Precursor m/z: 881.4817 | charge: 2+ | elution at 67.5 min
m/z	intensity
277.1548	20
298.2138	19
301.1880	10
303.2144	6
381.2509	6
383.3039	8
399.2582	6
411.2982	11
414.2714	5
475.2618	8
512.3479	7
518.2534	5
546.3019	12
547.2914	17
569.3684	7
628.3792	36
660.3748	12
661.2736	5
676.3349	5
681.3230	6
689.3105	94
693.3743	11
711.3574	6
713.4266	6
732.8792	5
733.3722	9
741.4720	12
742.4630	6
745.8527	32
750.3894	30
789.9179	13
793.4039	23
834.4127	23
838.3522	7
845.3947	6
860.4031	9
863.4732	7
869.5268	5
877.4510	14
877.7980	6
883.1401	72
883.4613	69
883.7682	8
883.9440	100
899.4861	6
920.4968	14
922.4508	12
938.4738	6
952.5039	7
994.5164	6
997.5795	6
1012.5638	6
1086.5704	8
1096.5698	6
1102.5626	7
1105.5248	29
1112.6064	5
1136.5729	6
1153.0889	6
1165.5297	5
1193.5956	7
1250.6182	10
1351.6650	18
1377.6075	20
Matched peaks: 298.2138 b(3); 383.3039 a(4); 411.2982 b(4); 475.2618 y(4); 512.3479 b(5); 546.3019 y(5); 569.3684 b(6); 676.3349 y(14)(2+); 693.3743 y(6); 713.4266 b(8); 732.8792 y(15)(2+); 733.3722 y(7)-NH3; 750.3894 y(7); 863.4732 y(8); 899.4861 b(10); 920.4968 y(9); 1012.5638 b(11); 1136.5729 y(11); 1193.5956 y(12); 1250.6182 y(13); 1351.6650 y(14)
Leading candidate: IALITGGSEGIGFATAQR, firm
Mods: none | Calculated mass: 1760.9421 Da | Mass error: +3.8 ppm | Share of listed intensity explained: 22% | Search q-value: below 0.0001

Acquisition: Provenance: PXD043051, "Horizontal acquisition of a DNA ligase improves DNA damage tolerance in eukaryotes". Sampled organism(s): Adineta vaga. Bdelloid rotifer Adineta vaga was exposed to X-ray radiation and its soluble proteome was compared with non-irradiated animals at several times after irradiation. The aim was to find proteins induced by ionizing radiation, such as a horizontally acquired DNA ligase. Experimental condition: material: whole animal soluble protein extract. Cleaved with trypsin. Acquisition instrument: timsTOF Pro.